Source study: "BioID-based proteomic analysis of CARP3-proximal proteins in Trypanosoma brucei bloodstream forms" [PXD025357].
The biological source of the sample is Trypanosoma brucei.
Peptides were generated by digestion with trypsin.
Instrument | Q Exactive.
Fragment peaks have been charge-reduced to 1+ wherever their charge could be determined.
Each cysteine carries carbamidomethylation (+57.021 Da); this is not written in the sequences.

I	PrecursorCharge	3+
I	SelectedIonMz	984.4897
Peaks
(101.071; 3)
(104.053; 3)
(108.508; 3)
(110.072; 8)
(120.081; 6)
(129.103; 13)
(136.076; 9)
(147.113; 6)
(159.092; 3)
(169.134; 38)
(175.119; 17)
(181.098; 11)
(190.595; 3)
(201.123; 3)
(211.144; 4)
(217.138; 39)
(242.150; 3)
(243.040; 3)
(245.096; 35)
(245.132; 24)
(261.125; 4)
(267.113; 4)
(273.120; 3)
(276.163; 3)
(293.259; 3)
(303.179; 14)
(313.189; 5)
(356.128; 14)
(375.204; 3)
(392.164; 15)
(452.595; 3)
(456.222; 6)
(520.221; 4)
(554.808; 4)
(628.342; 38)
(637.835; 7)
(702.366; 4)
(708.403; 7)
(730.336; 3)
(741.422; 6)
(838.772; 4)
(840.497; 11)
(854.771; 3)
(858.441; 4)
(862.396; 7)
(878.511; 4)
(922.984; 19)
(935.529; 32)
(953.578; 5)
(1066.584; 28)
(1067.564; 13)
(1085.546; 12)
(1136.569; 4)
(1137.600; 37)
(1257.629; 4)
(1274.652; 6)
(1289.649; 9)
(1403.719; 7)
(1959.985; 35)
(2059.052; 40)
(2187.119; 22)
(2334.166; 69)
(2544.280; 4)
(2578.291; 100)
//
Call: LMEPM[+15.9949]FQVDIQTVEHAMGGIYGVLTR
Match confidence: 0.98
Runners-up: none in contention
Modifications: oxidation on M5
Precursor mass error: +2.8 ppm
Share of listed intensity explained: 71%
Cleavages seen: 16 of 25
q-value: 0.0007
Protein match: Elongation factor 2 (Tb10.70.2650, Q38BE4)
Position in protein: 728-753
Organism: Trypanosoma brucei
Neutral mass: 2950.447 Da
Peak labels: {"imm. Q": 101.071, "imm. M": 104.053, "imm. H": 110.072, "imm. F": 120.081, "imm. Y": 136.076, "y1": 175.119, "internal TV": 201.123, "a2": 217.138, "internal IQ": 242.150, "internal PM[+15.9949]": 245.096, "b2": 245.132, "y2": 276.163, "internal FQV": 375.204, "internal PM[+15.9949]F": 392.164, "internal PM[+15.9949]FQ": 520.221, "y12²⁺": 637.835, "y13²⁺": 702.366, "y6": 708.403, "y8": 878.511, "y17²⁺": 922.984, "y9": 935.529, "y10": 1066.584, "y20-NH3²⁺": 1085.546, "y11": 1137.600, "y12-NH3": 1257.629, "y12": 1274.652, "y23²⁺": 1289.649, "y13": 1403.719, "y18": 1959.985, "y19": 2059.052, "y20": 2187.119, "y21": 2334.166, "y23": 2578.291}